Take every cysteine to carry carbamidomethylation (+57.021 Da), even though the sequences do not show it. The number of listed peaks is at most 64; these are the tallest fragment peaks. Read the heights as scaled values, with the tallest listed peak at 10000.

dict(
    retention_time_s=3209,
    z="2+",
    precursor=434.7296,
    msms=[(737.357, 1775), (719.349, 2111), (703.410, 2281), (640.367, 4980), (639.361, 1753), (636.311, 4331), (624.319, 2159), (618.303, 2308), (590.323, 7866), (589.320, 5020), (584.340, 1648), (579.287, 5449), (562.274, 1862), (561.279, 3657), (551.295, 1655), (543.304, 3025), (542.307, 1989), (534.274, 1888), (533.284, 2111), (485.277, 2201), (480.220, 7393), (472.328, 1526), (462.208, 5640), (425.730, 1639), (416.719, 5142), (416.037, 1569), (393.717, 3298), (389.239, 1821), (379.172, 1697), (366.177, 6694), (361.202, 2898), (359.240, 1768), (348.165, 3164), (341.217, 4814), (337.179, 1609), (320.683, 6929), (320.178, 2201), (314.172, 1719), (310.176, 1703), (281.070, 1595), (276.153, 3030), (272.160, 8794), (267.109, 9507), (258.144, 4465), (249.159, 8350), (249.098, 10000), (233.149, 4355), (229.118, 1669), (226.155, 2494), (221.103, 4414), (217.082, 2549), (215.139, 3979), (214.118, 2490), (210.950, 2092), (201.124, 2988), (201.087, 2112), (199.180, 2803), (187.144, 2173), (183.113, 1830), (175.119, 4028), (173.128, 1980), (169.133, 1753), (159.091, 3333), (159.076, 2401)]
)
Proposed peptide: EHVNVGTI
Assignment confidence: secure
Alternative assignments: -
Modifications: none | Elemental formula: C37H61N11O13 | Matched intensity: 45% | Backbone bonds with an ion: 6 of 7 | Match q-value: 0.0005 | Precursor neutral mass: 867.445 Da | Cleavage: one end was not made by the enzyme
Interpreted peaks: 249.098 -> b2-H2O+; 267.109 -> b2+; 272.160 -> y3-H2O+; 480.220 -> b4+; 366.177 -> b3+; 462.208 -> b4-H2O+; 579.287 -> b5+; 258.144 -> int(VGT); 233.149 -> y2+; 636.311 -> b6+; 215.139 -> y2-H2O+; 561.279 -> b5-H2O+; 348.165 -> b3-H2O+; 361.202 -> y7-H2O++; 214.118 -> int(VN); 159.076 -> int(GT); 618.303 -> b6-H2O+; 485.277 -> y5-H2O+; 719.349 -> b7-H2O+; 389.239 -> y4+; 737.357 -> b7+; 551.295 -> a5+; 584.340 -> y6-H2O+

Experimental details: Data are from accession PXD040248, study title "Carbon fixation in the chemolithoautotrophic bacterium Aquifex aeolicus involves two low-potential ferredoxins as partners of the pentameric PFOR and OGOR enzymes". Source species: Aquifex aeolicus. Recorded for this sample: strain: VF5; material: cells; medium: SME mineral medium with thiosulfate under H2/CO2; time: late exponential phase; extract: total protein extract (5% SDS), S-Trap digestion. Proteins were subjected to digestion with trypsin. Precursors were fragmented using HCD; instrument: Q Exactive.